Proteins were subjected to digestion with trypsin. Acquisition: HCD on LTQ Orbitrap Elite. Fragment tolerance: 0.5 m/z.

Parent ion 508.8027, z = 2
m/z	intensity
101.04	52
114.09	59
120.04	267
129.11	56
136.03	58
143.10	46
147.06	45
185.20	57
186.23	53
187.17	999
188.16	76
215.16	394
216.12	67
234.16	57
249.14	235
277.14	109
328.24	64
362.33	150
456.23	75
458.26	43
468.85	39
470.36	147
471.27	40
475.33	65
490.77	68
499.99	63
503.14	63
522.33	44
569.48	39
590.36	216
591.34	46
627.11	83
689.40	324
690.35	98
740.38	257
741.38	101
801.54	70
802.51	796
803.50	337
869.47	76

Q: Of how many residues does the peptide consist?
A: 9 residues long.

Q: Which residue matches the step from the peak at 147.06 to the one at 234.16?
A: The spacing comes out at 87.10. That corresponds to serine (S), residue mass 87.03.

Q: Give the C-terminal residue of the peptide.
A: Lysine, K.

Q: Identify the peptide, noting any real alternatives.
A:
1) TLLVDQLSK	99%

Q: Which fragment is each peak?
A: 147.06 -> y1, 234.16 -> y2, 475.33 -> y4, 590.36 -> y5, 689.40 -> y6, 802.51 -> y7, 215.16 -> b2, 328.24 -> b3, 129.11 -> y1-H2O, 187.17 -> a2, 499.99 -> prec-H2O++, 591.34 -> y5 isotope, 690.35 -> y6 isotope, 803.50 -> y7 isotope

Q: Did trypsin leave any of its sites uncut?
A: No missed sites.

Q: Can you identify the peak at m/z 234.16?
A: You are looking at y2 at m/z 234.16, which corresponds to the last 2 residues (SK), charge 1+.

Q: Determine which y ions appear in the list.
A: y1, y2, y4, y5, y6 and y7.

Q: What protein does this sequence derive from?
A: Flagellar hook-associated protein 1 (flgK, B8I4C9, Ruminiclostridium cellulolyticum), residues 207 to 215.